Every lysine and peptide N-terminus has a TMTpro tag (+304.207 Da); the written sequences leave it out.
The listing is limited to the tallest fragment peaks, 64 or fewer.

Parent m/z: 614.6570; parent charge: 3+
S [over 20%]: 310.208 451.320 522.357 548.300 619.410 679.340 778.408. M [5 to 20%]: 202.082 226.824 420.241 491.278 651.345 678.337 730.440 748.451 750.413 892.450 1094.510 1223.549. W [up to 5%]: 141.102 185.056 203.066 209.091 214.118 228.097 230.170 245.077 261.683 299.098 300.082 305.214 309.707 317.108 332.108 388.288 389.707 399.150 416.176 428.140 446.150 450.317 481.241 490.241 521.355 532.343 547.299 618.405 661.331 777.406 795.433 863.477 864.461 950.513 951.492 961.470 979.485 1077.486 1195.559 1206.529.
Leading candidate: DAGMVNSDEPAK
P(correct): 99%
PTMs: only the fixed ones
Chemical formula: C65[13C]14H130N16[15N]4O27S
Theoretical neutral mass: 1840.9486 Da
Mass error: +0.3 ppm
Share of listed intensity explained: 90%
Cleavages seen: 11 of 11
Order not shown by the fragments: none
Fragment ions: 451.320 = y1 | 522.357 = y2 | 261.683 = y2^2 | 619.410 = y3 | 310.208 = y3^2 | 748.451 = y4 | 863.477 = y5 | 950.513 = y6 | 420.241 = b1 | 491.278 = b2 | 548.300 = b3 | 679.340 = b4 | 778.408 = b5 | 892.450 = b6 | 979.485 = b7 | 1094.510 = b8 | 1223.549 = b9 | 730.440 = y4-18 | 661.331 = b4-18 | 961.470 = b7-18 | 1077.486 = b8-17 | 1206.529 = b9-17 | 651.345 = a4 | 750.413 = a5 | 864.461 = a6 | 951.492 = a7 | 1195.559 = a9 | 185.056 = int SD-18 | 202.082 = int NS | 203.066 = int SD | 214.118 = int VN | 245.077 = int DE | 299.098 = int NSD-18 | 317.108 = int NSD | 332.108 = int SDE | 416.176 = int VNSD | 446.150 = int NSDE | 305.214 = intact tag

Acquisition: The peptides result from digestion with trypsin. The instrument in this experiment was Orbitrap Fusion Lumos.